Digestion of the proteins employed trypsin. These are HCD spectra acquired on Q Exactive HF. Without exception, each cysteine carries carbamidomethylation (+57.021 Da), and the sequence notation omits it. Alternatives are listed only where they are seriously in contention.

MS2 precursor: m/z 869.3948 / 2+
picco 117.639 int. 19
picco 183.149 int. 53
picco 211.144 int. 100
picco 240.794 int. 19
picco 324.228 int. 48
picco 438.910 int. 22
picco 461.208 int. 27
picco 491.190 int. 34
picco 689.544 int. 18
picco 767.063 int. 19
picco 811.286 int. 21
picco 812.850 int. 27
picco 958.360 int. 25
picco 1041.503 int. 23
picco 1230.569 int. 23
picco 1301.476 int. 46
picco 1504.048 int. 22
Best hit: IPIINGGDGSGEHPSQC
Assignment confidence: 90%
Mods: only the fixed ones; Monoisotopic mass: 1736.7788 Da; Precursor error: -2.2 ppm; Explained intensity: 65%; Bond coverage: 6 of 16; Precursor neutral mass: 1736.775 Da; Specificity: one end was not made by the enzyme; Order taken from the database: N5-D8, G9-H13, P14-C17
Ions assigned: 211.144 [b2+], 183.149 [a2+], 324.228 [b3+], 1301.476 [y13+], 491.190 [y4+], 812.850 [y16++], 958.360 [y9+], 1230.569 [b13-NH3+]